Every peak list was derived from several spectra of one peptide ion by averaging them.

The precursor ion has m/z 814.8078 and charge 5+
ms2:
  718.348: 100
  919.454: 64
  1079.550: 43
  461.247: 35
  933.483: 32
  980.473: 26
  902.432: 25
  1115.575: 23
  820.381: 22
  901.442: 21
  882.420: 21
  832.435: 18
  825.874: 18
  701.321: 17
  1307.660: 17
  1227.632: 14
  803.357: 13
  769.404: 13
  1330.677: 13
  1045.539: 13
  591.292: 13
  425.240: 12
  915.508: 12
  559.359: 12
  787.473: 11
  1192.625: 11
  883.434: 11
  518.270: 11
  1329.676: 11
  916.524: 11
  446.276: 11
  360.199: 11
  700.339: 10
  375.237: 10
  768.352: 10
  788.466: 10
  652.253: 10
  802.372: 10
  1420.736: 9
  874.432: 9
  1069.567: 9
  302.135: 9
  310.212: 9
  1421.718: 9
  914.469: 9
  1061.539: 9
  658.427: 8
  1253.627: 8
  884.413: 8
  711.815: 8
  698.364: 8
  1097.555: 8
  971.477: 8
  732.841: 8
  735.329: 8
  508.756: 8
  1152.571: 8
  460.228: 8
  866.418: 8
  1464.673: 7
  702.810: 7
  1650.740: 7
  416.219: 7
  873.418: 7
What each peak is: 302.135 (ATE internal), 310.212 (PVL internal), 360.199 (y3), 416.219 (y7 2+), 425.240 (PVLN[+0.9840] internal), 461.247 (y4), 700.339 (y6-H2O), 701.321 (y6-NH3), 718.348 (y6), 802.372 (b8-H2O), 803.357 (b8-NH3), 820.381 (b8), 901.442 (b9-H2O), 902.432 (b9-NH3), 914.469 (y8-H2O), 919.454 (b9), 1061.539 (y9-H2O), 1079.550 (y9), 1097.555 (b11-H2O), 1115.575 (b11), 1192.625 (y10), 1307.660 (y11), 1420.736 (y12), 1421.718 (y12 iso1)
Match: LATEFSGNVPVLN[+0.9840]AGDGSNQHPTQTLLDLFTIQETQGR
Probability: 45%
Could also be: LATEFSGNVPVLNAGDGSN[+0.9840]QHPTQTLLDLFTIQETQGR [45%]
The doubt is over which residue is modified.
Protein match: Aspartate carbamoyltransferase catalytic subunit (pyrB, P0A786)
Residues: 115-152
Taxon: Escherichia coli

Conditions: Biological source: Escherichia coli. Peptides were fragmented with HCD.